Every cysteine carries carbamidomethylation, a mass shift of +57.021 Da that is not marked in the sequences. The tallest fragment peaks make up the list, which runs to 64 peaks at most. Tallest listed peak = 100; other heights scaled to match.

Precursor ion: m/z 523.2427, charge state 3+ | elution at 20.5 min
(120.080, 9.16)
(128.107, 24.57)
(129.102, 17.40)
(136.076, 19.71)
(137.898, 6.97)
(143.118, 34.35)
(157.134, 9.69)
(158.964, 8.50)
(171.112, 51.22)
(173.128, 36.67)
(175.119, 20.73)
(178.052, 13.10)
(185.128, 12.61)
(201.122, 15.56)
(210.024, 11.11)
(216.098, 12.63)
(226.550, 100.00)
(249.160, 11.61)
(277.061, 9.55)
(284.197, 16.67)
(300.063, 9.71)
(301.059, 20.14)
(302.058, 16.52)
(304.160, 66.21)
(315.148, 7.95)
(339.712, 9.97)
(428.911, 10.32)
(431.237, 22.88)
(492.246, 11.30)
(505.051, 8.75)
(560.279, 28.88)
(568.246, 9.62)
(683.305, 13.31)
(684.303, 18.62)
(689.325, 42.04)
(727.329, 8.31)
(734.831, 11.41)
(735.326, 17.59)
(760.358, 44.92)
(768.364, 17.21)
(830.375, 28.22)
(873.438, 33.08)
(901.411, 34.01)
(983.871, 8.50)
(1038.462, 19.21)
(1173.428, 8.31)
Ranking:
1. VTSQNHAFTYDER (very strong, 99%)
PTMs: none
Molecular formula: C67H98N20O24
Calculated monoisotopic mass: 1566.7063 Da
Error: -0.0 ppm
Matched intensity: 31%
Bonds covered: 8 of 12
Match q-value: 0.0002
Measured neutral mass: 1566.706 Da
Order taken from the database: S3-N5, T9-D11
Assignments:
y2: 304.160
a2: 173.128
y7: 901.411
y6: 830.375
y1: 175.119
immonium Y: 136.076
y8: 1038.462
y11^2: 684.303
b2: 201.122
y5: 683.305
y12^2: 734.831
y9-17^2: 568.246
immonium F: 120.080
Apparently also in the isolation window: AVLAEEGAAGR (2+, m/z 522.28): b2 171.112, b3 284.197, y5 431.237, y6 560.279, y7 689.325, y8 760.358, y9 873.438

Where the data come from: Species: Fomitopsis pinicola. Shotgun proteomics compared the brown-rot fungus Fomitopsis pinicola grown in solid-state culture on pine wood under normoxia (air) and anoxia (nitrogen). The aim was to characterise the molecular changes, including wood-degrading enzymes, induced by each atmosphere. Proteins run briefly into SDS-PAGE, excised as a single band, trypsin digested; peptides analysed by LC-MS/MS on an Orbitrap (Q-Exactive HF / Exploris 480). Digestion: trypsin. The data come from Orbitrap Exploris 480.